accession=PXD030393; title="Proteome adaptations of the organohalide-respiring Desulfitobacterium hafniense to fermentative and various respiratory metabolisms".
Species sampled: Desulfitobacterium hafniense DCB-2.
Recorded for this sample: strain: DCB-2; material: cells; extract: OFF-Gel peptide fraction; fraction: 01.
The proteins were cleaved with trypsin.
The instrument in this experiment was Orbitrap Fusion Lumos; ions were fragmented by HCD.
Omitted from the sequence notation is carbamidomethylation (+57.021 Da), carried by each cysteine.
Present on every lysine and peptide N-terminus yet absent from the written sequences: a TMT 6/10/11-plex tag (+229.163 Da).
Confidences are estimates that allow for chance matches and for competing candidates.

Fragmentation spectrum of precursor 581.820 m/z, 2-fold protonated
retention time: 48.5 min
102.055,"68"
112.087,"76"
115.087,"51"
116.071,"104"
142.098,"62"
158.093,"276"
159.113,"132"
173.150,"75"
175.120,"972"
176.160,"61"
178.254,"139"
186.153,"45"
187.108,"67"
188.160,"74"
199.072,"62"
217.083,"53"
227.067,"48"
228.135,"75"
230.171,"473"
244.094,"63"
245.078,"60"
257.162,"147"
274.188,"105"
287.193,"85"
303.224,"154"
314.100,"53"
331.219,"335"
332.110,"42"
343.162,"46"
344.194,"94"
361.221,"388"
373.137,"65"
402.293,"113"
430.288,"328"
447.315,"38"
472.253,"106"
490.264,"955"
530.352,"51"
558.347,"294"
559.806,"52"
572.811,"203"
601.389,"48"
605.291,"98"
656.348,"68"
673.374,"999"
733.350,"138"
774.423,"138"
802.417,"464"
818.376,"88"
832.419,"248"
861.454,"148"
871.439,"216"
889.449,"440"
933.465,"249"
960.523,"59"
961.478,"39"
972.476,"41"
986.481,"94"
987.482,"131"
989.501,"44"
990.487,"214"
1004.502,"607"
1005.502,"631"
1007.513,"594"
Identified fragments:
- imm E, 102.055
- imm R-NH3, 112.087
- y1-NH3, 158.093
- SV-CO internal, 159.113
- y1, 175.120
- SV internal, 187.108
- ES-H2O internal, 199.072
- ES internal, 217.083
- DE-H2O internal, 227.067
- VQ internal, 228.135
- intact tag, 230.171
- QD internal, 244.094
- DE internal, 245.078
- y2-NH3, 257.162
- y2, 274.188
- a1, 303.224
- DES-H2O internal, 314.100
- b1, 331.219
- DES internal, 332.110
- VQD internal, 343.162
- y3-NH3, 344.194
- y3, 361.221
- QDE internal, 373.137
- a2, 402.293
- b2, 430.288
- y4-H2O, 472.253
- y4, 490.264
- a3, 530.352
- b3, 558.347
- precursor-H2O²⁺, 572.811
- y5, 605.291
- b4-NH3, 656.348
- b4, 673.374
- y6, 733.350
- a5, 774.423
- b5, 802.417
- y7, 832.419
- a6, 861.454
- b6-H2O, 871.439
- b6, 889.449
Proposed peptide: TVQDESVR
Confidence: very strong
Close rivals: n/a
PTMs: only the fixed ones; Molecular formula: C45[13C]4H84N13[15N]O18; Calculated mass: 1161.6193 Da; Cleavages seen: 7 of 7; Protein's organism: Desulfitobacterium hafniense; Neutral mass: 1161.625 Da; Residues the ladder does not order: none